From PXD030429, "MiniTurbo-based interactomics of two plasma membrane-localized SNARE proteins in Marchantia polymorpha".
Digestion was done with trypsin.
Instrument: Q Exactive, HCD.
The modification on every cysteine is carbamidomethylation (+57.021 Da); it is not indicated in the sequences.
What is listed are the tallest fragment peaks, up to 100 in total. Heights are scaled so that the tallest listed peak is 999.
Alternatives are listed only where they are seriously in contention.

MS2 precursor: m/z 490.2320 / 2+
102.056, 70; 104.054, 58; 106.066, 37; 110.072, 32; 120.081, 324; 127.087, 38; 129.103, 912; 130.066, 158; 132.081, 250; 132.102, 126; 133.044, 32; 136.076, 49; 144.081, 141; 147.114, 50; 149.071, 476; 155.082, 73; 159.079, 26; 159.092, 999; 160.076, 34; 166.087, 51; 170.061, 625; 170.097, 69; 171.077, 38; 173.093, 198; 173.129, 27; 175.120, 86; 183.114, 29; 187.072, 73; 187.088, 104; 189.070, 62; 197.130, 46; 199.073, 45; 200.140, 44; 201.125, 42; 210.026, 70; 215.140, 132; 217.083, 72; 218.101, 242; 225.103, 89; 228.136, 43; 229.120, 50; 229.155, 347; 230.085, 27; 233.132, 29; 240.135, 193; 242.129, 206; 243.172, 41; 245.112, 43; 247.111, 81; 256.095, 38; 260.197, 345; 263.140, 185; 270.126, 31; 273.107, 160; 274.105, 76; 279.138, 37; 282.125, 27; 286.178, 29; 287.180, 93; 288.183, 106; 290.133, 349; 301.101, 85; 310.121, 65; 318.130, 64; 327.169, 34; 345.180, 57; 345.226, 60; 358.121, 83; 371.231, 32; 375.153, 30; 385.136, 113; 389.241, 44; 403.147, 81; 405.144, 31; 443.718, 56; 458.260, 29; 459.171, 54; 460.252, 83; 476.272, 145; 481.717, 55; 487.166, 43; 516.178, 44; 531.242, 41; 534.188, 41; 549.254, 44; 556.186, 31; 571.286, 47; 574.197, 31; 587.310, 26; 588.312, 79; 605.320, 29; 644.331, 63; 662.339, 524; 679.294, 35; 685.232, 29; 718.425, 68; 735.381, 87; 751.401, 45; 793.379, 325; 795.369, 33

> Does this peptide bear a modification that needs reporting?
No reportable modification.

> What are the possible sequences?
WMGESEKL
Confidence: confident, 99%

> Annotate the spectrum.
102.056: imm E
104.054: imm M
132.102: y1
159.092: imm W
243.172: y2-NH3
256.095: int. GES-H2O
260.197: y2
274.105: int. GES
290.133: a2
318.130: b2
327.169: int. SEK-H2O
345.180: int. SEK
371.231: y3-H2O
375.153: b3
389.241: y3
403.147: int. GESE
405.144: int. MGES
458.260: y4-H2O
476.272: y4
481.717: precursor-NH3²⁺
587.310: y5-H2O
605.320: y5
644.331: y6-H2O
662.339: y6
793.379: y7